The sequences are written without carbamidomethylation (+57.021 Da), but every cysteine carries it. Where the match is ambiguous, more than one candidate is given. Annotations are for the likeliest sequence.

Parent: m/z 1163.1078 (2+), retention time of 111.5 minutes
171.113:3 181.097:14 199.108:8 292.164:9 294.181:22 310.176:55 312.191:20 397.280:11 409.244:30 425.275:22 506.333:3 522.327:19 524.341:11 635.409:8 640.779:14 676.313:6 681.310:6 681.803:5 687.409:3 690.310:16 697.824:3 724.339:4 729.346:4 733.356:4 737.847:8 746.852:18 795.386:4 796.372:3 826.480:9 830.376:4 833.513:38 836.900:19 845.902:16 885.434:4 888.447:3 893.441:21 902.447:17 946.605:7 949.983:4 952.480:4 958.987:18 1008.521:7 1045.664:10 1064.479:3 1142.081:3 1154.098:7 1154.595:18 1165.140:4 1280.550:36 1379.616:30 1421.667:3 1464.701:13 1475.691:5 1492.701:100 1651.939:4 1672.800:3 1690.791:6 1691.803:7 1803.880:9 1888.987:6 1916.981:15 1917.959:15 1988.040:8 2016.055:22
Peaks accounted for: 310.176 y2 +YK; 409.244 y3 +V; 522.327 y4 +L; 635.409 y5 +L; 833.513 y7 +PT; 946.605 y8 +L; 1045.664 y9 +V; 1651.939 y14; 826.480 y14 2+; 830.376 b9; 1064.479 b11 +FS; 1280.550 b13 +TD; 640.779 b13 2+; 1379.616 b14 +V; 690.310 b14 2+; 1492.701 b15 +L; 746.852 b15 2+; 795.386 b16 2+ +P; 1690.791 b17 +T; 845.902 b17 2+; 1803.880 b18 +L; 902.447 b18 2+; 1916.981 b19 +L; 958.987 b19 2+; 2016.055 b20 +V; 1008.521 b20 2+; 292.164 y2-H2O; 681.310 b14-H2O 2+; 681.803 b14-NH3 2+; 1475.691 b15-NH3; 737.847 b15-H2O 2+; 1672.800 b17-H2O; 836.900 b17-H2O 2+; 893.441 b18-H2O 2+; 949.983 b19-H2O 2+; 1464.701 a15; 1988.040 a20; 1154.098 parent-H2O 2+; 1154.595 parent-NH3 2+; 171.113 int. PT-CO; 181.097 int. PT-H2O; 199.108 int. PT; 294.181 int. LPT-H2O; 312.191 int. LPT; 425.275 int. LPTL; 524.341 int. PTLLV; 687.409 int. PTLLVY; 1691.803 b17 13C
Peptide candidates:
- ASNTGAGDRFSTDVLPTLLVYK (prob. 0.99)
Formula: C103H165N27O34 | Backbone bonds with an ion: 11 of 21 | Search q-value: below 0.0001 | Taxon: Mus musculus

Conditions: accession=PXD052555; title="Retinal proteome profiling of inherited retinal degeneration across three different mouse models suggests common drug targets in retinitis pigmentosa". Sample organism: Mus musculus. Experimental condition: material: retina; genotype: wild type; health: healthy; time: postnatal day 38; setting: dark rearing to postnatal day 28, then cyclic light rearing for 9 days; sex: female. Proteins were subjected to digestion with trypsin. Tandem mass spectra were obtained on Q Exactive by means of HCD fragmentation.